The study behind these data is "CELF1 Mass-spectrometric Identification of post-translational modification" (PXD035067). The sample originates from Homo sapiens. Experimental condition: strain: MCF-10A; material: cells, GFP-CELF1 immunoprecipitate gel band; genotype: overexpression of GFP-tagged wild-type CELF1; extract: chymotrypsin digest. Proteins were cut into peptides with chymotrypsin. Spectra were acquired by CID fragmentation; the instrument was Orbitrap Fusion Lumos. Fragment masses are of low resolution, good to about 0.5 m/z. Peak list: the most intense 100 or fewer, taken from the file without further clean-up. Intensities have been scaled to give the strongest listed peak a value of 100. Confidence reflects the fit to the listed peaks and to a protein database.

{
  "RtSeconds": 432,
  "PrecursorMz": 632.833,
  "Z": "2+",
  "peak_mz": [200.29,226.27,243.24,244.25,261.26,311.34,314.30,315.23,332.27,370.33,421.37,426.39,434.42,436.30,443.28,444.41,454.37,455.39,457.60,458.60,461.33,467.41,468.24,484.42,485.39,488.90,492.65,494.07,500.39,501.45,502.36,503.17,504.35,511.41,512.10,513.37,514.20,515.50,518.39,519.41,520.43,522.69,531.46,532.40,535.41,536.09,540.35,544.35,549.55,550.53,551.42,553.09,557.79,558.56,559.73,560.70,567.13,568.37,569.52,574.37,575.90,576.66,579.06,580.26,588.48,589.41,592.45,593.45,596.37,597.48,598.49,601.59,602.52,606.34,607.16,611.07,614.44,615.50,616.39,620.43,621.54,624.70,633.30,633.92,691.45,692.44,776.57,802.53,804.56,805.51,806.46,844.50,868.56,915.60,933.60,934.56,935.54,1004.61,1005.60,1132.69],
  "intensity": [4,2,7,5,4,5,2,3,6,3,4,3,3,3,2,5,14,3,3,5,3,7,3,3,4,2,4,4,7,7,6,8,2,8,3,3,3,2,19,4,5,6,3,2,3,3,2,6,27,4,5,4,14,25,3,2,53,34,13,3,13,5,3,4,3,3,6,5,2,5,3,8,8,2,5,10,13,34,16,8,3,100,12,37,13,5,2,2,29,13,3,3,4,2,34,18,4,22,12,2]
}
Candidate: YTRKAALEAQN (confidence 99%)
Explained intensity: 33%
Measured neutral mass: 1263.651 Da
Peptide ends: one end was not made by the enzyme
Interpreted peaks:
m/z 261.26: y2
m/z 315.23: y3-NH3
m/z 332.27: y3
m/z 421.37: b3
m/z 443.28: y4-H2O
m/z 461.33: y4
m/z 531.46: b4-H2O
m/z 549.55: b4
m/z 550.53: b4 M+1
m/z 567.13: b10(2+)
m/z 574.37: y5
m/z 592.45: a5
m/z 620.43: b5
m/z 621.54: b5 M+1
m/z 691.45: b6
m/z 692.44: b6 M+1
m/z 776.57: a7
m/z 804.56: b7
m/z 805.51: b7 M+1
m/z 844.50: y8
m/z 915.60: b8-H2O
m/z 933.60: b8
m/z 934.56: b8 M+1
m/z 1004.61: b9
m/z 1005.60: b9 M+1
m/z 1132.69: b10